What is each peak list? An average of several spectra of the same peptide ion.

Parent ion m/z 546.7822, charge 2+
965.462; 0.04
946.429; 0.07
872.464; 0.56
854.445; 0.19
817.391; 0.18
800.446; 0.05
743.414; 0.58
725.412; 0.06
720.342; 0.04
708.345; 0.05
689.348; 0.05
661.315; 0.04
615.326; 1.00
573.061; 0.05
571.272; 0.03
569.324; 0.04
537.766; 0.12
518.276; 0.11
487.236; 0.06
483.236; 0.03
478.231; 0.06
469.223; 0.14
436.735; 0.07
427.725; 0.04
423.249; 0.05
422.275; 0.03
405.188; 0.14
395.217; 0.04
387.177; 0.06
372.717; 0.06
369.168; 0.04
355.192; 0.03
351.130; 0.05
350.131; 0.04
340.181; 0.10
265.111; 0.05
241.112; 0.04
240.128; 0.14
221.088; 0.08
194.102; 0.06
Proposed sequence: GYEKPLEEK, 99%
Mods: none; Elemental formula: C49H77N11O17; Intensity explained: 78%; Bond coverage: 7 of 8
Peak labels: 405.188 (y3) | 518.276 (y4) | 615.326 (y5) | 743.414 (y6) | 872.464 (y7) | 436.735 (y7++) | 221.088 (b2) | 350.131 (b3) | 478.231 (b4) | 817.391 (b7) | 946.429 (b8) | 387.177 (y3-H2O) | 725.412 (y6-H2O) | 854.445 (y7-H2O) | 427.725 (y7-H2O++) | 537.766 (precursor-H2O++) | 340.181 (int(PLE)) | 355.192 (int(EKP)) | 469.223 (int(PLEE))

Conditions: Sampled organism(s): Zea mays. Fragmentation used: CID.